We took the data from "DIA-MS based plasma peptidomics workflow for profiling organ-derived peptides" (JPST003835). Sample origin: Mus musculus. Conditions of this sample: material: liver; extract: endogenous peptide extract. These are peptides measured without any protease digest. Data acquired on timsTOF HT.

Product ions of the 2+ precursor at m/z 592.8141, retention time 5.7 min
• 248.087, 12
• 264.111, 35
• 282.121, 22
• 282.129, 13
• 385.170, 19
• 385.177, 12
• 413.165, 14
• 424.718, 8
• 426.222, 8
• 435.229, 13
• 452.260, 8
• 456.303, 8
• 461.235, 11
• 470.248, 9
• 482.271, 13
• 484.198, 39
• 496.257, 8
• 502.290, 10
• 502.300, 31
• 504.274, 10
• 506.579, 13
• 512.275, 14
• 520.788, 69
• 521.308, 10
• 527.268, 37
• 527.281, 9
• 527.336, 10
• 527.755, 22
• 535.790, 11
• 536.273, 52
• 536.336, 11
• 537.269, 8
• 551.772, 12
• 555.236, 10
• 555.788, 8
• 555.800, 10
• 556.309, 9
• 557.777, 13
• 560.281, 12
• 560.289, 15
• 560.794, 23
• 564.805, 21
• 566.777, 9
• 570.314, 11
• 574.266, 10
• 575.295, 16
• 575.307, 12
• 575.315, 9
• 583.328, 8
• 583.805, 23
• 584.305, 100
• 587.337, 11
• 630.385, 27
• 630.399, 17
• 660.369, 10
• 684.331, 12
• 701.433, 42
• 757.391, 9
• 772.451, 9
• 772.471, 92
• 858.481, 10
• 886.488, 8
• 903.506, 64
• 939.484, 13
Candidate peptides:
1. GSHMAAKGKANL, confident, 99%
Elemental formula: C49H85N17O15S | Monoisotopic mass: 1183.6132 Da | Precursor error: +0.4 ppm | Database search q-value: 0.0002 | Source protein: Catalase (Cat, P24270) | Location: 516-527 | Taxon: Mus musculus | Neutral mass: 1183.614 Da
Fragment annotation: y5 (502.300), y6 (630.399), y7 (701.433), y8 (772.471), y9 (903.506), y9++ (452.260), y10++ (520.788), b3 (282.121), b4 (413.165), b5 (484.198), b6 (555.236), b10 (939.484), b10++ (470.248), b11++ (527.268), y9-NH3 (886.488), y10-NH3++ (512.275), y11-NH3++ (555.788), b3-H2O (264.111), a4 (385.170), prec-H2O++ (583.805), prec-NH3++ (584.305)